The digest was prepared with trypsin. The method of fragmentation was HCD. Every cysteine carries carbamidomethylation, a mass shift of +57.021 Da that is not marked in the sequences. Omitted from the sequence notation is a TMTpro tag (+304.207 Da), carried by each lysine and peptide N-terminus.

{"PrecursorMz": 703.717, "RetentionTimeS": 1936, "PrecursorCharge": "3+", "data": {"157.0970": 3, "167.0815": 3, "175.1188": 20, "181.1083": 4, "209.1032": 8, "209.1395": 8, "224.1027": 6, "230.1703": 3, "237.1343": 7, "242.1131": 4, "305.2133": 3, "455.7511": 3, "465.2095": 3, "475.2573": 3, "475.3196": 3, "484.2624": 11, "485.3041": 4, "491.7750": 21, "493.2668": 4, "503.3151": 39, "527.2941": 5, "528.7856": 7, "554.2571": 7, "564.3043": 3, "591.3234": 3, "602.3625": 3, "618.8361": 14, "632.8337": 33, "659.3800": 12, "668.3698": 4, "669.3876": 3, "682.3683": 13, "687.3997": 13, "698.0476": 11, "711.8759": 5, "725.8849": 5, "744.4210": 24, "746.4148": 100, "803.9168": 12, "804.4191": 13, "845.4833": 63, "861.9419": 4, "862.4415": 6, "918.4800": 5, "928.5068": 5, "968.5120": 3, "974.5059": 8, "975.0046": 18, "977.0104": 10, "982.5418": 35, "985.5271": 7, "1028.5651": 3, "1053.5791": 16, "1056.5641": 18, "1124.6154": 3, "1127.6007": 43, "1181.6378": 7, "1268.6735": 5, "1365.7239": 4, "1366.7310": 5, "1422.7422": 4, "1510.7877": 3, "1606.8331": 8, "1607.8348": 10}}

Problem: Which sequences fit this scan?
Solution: PTPSGPSGAAHVSGSQIVR
Estimated probability: 0.99

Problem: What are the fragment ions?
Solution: 175.1188 (y1), 602.3625 (y5), 659.3800 (y6), 746.4148 (y7), 845.4833 (y8), 982.5418 (y9), 491.7750 (y9^2), 1053.5791 (y10), 527.2941 (y10^2), 1124.6154 (y11), 1181.6378 (y12), 591.3234 (y12^2), 1268.6735 (y13), 1365.7239 (y14), 1422.7422 (y15), 711.8759 (y15^2), 1606.8331 (y17), 803.9168 (y17^2), 503.3151 (b2), 687.3997 (b4), 744.4210 (b5), 928.5068 (b7), 985.5271 (b8), 1056.5641 (b9), 1127.6007 (b10), 632.8337 (b11^2), 682.3683 (b12^2), 725.8849 (b13^2), 861.9419 (b16^2), 918.4800 (b17^2), 485.3041 (b2-H2O), 669.3876 (b4-H2O), 475.3196 (a2), 1028.5651 (a9), 698.0476 (parent-NH3^3), 181.1083 (AH-CO internal), 209.1032 (AH internal), 209.1395 (HV-CO internal), 224.1027 (PSG-H2O internal), 237.1343 (HV internal), 242.1131 (PSG internal), 305.2133 (intact tag), 804.4191 (y17^2 isotope), 862.4415 (b16^2 isotope), 1366.7310 (y14 isotope), 1607.8348 (y17 isotope)

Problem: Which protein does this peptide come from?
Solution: Presequence protease, mitochondrial (Pitrm1, Q8K411), residues 821 to 839.

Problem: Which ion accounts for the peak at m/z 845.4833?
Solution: m/z 845.4833 represents y8, namely the last 8 residues (VSGSQIVR), charge 1+.

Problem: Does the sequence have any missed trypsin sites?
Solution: No site was missed.